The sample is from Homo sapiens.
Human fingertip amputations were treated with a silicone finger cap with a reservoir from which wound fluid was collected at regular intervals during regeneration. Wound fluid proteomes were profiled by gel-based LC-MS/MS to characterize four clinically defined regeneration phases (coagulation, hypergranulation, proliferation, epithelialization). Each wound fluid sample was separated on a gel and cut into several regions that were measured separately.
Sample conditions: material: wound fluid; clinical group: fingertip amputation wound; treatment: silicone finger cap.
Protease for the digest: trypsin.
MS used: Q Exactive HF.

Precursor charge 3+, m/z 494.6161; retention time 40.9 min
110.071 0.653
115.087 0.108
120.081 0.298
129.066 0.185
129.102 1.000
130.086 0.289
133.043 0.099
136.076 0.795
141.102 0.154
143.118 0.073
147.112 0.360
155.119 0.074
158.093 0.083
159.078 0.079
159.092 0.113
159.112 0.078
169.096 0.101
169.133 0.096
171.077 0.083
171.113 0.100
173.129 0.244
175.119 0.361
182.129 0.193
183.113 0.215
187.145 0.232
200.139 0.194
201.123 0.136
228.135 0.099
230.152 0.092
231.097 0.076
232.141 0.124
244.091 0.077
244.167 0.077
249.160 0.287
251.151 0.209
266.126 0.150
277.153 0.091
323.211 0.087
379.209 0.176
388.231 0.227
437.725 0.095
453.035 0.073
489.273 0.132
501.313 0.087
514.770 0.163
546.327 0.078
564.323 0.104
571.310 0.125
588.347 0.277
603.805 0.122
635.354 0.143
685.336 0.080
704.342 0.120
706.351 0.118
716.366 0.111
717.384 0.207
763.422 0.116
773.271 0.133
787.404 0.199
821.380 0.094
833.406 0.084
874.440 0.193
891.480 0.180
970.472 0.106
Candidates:
- QVLLHQQAK[Carbamidomethyl]FGR 90%
Molecular formula: C66H108N22O17; Error: +0.1 ppm; Explained intensity: 28%; Cleavages seen: 10 of 11; Protein match: Lactotransferrin (LTF, P02788); Residues: 630-641; Organism: Homo sapiens; Measured neutral mass: 1480.826 Da; Residues whose order the peaks leave open: Q1-V2
Peak assignments:
110.071 0.653 imm. H
115.087 0.108 ?
120.081 0.298 imm. F
129.066 0.185 ?
129.102 1.000 ?
130.086 0.289 ?
133.043 0.099 ?
136.076 0.795 ?
141.102 0.154 ?
143.118 0.073 ?
147.112 0.360 ?
155.119 0.074 ?
158.093 0.083 y1-17
159.078 0.079 ?
159.092 0.113 ?
159.112 0.078 ?
169.096 0.101 ?
169.133 0.096 ?
171.077 0.083 ?
171.113 0.100 ?
173.129 0.244 ?
175.119 0.361 y1
182.129 0.193 ?
183.113 0.215 ?
187.145 0.232 ?
200.139 0.194 a2
201.123 0.136 ?
228.135 0.099 b2
230.152 0.092 ?
231.097 0.076 ?
232.141 0.124 y2
244.091 0.077 ?
244.167 0.077 ?
249.160 0.287 ?
251.151 0.209 ?
266.126 0.150 ?
277.153 0.091 ?
323.211 0.087 b3-18
379.209 0.176 y3
388.231 0.227 ?
437.725 0.095 y7-17^2
453.035 0.073 ?
489.273 0.132 ?
501.313 0.087 ?
514.770 0.163 y8^2
546.327 0.078 ?
564.323 0.104 y4
571.310 0.125 y9^2
588.347 0.277 ?
603.805 0.122 ?
635.354 0.143 y5
685.336 0.080 ?
704.342 0.120 ?
706.351 0.118 ?
716.366 0.111 ?
717.384 0.207 ?
763.422 0.116 y6
773.271 0.133 ?
787.404 0.199 ?
821.380 0.094 ?
833.406 0.084 ?
874.440 0.193 y7-17
891.480 0.180 y7
970.472 0.106 ?